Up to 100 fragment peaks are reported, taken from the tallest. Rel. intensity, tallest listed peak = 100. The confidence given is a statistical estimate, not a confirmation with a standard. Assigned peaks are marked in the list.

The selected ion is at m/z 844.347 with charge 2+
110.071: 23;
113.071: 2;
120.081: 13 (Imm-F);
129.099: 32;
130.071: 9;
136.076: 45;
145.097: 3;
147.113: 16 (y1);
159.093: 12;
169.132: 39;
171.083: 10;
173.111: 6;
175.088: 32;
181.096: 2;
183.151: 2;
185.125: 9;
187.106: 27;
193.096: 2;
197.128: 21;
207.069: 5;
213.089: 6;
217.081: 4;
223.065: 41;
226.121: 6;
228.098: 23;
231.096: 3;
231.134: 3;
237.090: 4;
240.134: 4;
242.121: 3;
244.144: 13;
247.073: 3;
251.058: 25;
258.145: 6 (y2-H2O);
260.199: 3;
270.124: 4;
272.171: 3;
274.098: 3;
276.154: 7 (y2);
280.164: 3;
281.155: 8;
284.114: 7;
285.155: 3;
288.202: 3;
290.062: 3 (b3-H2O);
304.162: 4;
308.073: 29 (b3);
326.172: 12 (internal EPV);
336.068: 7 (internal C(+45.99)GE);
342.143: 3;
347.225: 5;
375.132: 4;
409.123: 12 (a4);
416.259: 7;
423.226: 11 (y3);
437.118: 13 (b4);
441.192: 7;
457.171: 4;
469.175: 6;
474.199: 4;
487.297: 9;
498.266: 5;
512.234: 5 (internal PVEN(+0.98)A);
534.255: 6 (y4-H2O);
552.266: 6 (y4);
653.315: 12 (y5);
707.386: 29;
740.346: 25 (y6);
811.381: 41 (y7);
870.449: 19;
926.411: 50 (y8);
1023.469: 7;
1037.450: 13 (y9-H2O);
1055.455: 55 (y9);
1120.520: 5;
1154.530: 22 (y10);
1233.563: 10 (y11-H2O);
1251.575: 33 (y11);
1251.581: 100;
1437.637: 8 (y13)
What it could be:
1. TC(+45.99)GEPVEN(+0.98)ASTEFEK, 99%
PTMs: methylthio (MMTS) blocking on C2 and deamidation on N8; Formula: C69H106N16O29S2; Bonds covered: 13 of 14; Order taken from the database: T1-C2

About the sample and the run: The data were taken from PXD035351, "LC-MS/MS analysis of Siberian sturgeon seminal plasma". The sample material stems from Acipenser baerii. Conditions of this sample: material: seminal plasma; treatment: LH-RH injection. enzyme=trypsin. These spectra were measured on Orbitrap Exploris 480.